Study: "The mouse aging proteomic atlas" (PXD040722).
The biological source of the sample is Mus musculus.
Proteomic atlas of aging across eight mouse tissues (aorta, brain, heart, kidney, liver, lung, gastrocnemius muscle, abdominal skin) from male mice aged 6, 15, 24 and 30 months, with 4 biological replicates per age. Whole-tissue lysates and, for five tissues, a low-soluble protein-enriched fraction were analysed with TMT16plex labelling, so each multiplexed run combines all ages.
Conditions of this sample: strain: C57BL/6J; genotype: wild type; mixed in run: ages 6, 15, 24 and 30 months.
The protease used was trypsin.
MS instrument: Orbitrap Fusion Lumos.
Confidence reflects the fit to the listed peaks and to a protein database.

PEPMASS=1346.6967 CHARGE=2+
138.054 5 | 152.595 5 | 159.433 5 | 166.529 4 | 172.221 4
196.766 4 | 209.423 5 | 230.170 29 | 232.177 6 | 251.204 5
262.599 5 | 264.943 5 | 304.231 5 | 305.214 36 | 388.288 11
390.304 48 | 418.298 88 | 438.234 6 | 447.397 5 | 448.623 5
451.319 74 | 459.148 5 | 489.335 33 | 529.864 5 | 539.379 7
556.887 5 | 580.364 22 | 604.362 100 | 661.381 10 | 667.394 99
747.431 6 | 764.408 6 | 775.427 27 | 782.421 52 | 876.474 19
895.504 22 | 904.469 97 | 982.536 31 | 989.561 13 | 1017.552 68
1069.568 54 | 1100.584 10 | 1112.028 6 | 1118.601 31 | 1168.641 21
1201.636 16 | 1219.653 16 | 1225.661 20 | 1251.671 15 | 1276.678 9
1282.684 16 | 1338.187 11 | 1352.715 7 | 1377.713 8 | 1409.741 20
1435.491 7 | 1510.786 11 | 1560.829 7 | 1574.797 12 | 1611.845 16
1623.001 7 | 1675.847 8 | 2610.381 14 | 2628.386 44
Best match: (tmtpro)-IADGNEITTGTM(ox)VSSIDSEK(tmtpro)
Reliability: 0.99
Precursor error: +0.7 ppm | Share of listed intensity explained: 81% | Taxon: Mus musculus | Precursor neutral mass: 2691.379 Da
Peak labels:
138.054 5 = ? | 152.595 5 = ? | 159.433 5 = ? | 166.529 4 = ? | 172.221 4 = ?
196.766 4 = ? | 209.423 5 = ? | 230.170 29 = ? | 232.177 6 = ? | 251.204 5 = ?
262.599 5 = ? | 264.943 5 = ? | 304.231 5 = ? | 305.214 36 = intact tag | 388.288 11 = ?
390.304 48 = a1 | 418.298 88 = b1 | 438.234 6 = ? | 447.397 5 = ? | 448.623 5 = ?
451.319 74 = y1 | 459.148 5 = ? | 489.335 33 = b2 | 529.864 5 = ? | 539.379 7 = ?
556.887 5 = ? | 580.364 22 = y2 | 604.362 100 = b3 | 661.381 10 = b4 | 667.394 99 = y3
747.431 6 = a5 | 764.408 6 = y4-H2O | 775.427 27 = b5 | 782.421 52 = y4 | 876.474 19 = a6
895.504 22 = y5 | 904.469 97 = b6 | 982.536 31 = y6 | 989.561 13 = a7 | 1017.552 68 = b7
1069.568 54 = y7 | 1100.584 10 = b8-H2O | 1112.028 6 = ? | 1118.601 31 = b8 | 1168.641 21 = y8
1201.636 16 = b9-H2O | 1219.653 16 = b9 | 1225.661 20 = ? | 1251.671 15 = y9-CH4SO | 1276.678 9 = b10
1282.684 16 = ? | 1338.187 11 = precursor-NH3^2+ | 1352.715 7 = y10-CH4SO | 1377.713 8 = b11 | 1409.741 20 = y11-CH4SO
1435.491 7 = ? | 1510.786 11 = y12-CH4SO | 1560.829 7 = ? | 1574.797 12 = y12 | 1611.845 16 = y13-CH4SO
1623.001 7 = ? | 1675.847 8 = y13 | 2610.381 14 = ? | 2628.386 44 = ?